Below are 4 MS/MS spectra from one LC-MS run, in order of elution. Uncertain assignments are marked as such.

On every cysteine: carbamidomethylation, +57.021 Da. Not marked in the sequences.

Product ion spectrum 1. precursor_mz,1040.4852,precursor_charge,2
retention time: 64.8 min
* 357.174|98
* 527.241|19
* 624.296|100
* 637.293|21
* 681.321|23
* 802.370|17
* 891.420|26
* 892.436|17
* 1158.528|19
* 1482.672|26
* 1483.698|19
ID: none found

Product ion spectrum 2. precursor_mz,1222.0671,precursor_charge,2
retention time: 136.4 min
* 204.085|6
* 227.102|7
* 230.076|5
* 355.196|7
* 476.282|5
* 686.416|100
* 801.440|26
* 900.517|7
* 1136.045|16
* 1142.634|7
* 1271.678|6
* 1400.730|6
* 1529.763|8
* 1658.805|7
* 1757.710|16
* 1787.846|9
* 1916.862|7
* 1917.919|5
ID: GDPEKEEEEEEELVDPLTTVR
P(correct): 99%
Alternative assignments: none
Fragment ions: 227.102 is PE internal, 355.196 is PEK internal, 476.282 is y4, 686.416 is y6, 801.440 is y7, 900.517 is y8, 1136.045 is y19^2, 1142.634 is y10, 1271.678 is y11, 1400.730 is y12, 1529.763 is y13, 1658.805 is y14, 1757.710 is b15, 1787.846 is y15, 1916.862 is y16

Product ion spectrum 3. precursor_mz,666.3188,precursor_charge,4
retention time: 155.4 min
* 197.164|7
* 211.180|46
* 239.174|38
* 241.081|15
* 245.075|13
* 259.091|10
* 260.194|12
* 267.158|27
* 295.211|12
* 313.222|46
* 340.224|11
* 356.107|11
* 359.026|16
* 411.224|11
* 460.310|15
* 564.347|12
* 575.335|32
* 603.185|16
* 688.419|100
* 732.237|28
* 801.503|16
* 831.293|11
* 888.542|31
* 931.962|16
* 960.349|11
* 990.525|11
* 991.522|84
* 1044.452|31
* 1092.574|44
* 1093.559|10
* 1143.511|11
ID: KAIPAGCGDEEEEEEESILDTVLK via the M+1 peak
P(correct): 90%
Alternative assignments: none
Fragment ions: 260.194 is y2, 295.211 is b3-H2O, 313.222 is b3, 460.310 is y4, 575.335 is y5, 688.419 is y6, 801.503 is y7, 888.542 is y8

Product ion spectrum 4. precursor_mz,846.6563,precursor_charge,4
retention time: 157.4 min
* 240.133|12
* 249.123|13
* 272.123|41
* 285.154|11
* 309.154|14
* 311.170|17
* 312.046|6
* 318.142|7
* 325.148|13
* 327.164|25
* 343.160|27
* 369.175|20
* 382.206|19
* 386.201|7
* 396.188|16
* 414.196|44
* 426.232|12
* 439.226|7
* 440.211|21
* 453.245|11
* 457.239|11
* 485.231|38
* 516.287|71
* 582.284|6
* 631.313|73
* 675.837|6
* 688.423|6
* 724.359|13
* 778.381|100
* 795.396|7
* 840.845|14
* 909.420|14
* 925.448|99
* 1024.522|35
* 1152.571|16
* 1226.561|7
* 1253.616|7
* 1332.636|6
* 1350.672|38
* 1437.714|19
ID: AQAAASPAPAAGP(+15.99)GQMSFTFASPTQVFFDGANVR
P(correct): 60%
Alternative assignments: AQAAASPAPAAGPGQM(+15.99)SFTFASPTQVFFDGANVR (20%)
These differ only in where the modification sits.
Fragment ions (first sequence): 240.133 is APA internal, 249.123 is FT internal, 285.154 is ANV internal, 309.154 is PTQ-H2O internal, 311.170 is APAA internal, 325.148 is b4-NH3, 327.164 is PTQ internal, 396.188 is b5-NH3, 414.196 is SPTQ internal, 426.232 is PTQV internal, 516.287 is y5, 631.313 is y6, 675.837 is y12^2, 778.381 is y7, 925.448 is y8, 1024.522 is y9, 1152.571 is y10, 1253.616 is y11, 1350.672 is y12, 1437.714 is y13

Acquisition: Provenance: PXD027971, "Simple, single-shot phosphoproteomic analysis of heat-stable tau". Species listed for the study: Macaca mulatta and Rattus norvegicus. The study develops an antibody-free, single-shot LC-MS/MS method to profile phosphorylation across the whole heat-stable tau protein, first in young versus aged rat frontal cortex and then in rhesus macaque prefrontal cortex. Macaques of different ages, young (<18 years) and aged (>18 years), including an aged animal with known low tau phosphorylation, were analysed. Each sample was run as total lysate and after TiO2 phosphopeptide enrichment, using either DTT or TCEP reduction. The digestion used trypsin. Spectra were acquired on Q Exactive.